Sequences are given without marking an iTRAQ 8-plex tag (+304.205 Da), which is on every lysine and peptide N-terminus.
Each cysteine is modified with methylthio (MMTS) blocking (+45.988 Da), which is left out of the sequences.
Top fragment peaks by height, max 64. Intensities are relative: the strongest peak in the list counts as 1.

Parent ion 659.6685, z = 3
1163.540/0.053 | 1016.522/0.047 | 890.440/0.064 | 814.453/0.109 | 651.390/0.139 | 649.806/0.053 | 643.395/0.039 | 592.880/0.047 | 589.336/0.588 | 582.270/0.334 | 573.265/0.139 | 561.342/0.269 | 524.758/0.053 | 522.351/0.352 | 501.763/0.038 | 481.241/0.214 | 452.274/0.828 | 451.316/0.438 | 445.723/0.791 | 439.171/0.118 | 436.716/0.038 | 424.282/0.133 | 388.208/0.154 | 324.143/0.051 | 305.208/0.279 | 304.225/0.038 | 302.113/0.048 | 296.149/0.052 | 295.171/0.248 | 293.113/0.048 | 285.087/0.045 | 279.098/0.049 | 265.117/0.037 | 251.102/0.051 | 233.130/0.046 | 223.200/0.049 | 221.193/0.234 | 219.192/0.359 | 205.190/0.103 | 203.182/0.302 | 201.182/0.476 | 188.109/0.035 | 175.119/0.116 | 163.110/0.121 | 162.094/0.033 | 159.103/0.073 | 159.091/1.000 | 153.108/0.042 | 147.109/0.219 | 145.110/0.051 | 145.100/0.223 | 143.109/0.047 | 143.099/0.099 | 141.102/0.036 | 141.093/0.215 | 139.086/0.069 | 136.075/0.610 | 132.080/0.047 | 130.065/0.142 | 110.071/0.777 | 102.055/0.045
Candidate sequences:
#1 FHWDASDYEAK (0.99)
Molecular formula: C77[13C]14H129N21[15N]2O26
Intensity explained: 70%
Backbone bonds with an ion: 10 of 10
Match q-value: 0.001
Protein: Nidogen-1 (Nid1, A0A0V1FJ10)
Position in protein: 139-149
Organism: Trichinella pseudospiralis
Measured neutral mass: 1975.984 Da
Order not shown by the fragments: none
What each peak is: y1 (451.316), y2 (522.351), y3 (651.390), y4 (814.453), b1 (452.274), b2 (589.336), b2^2 (295.171), b3^2 (388.208), b4 (890.440), b4^2 (445.723), b5^2 (481.241), b6^2 (524.758), b7 (1163.540), b7^2 (582.270), b4-18^2 (436.716), b7-18^2 (573.265), a1 (424.282), a2 (561.342), int DY-28 (251.102), int YE-28 (265.117), int DY (279.098), int YE (293.113), int HW-28 (296.149), int WD (302.113), int HW (324.143), int HWD (439.171), immonium E (102.055), immonium H (110.071), immonium Y (136.075), immonium W (159.091), tag ion (305.208)

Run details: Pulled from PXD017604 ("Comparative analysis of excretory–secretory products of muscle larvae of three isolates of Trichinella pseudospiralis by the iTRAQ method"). Sample source (organism): Trichinella pseudospiralis. Sample conditions: material: excretory-secretory products of muscle larvae; time: muscle larva stage; isolates mixed: USA, Australia, Russia (2 channels each). The digestion used trypsin. Instrument: Q Exactive.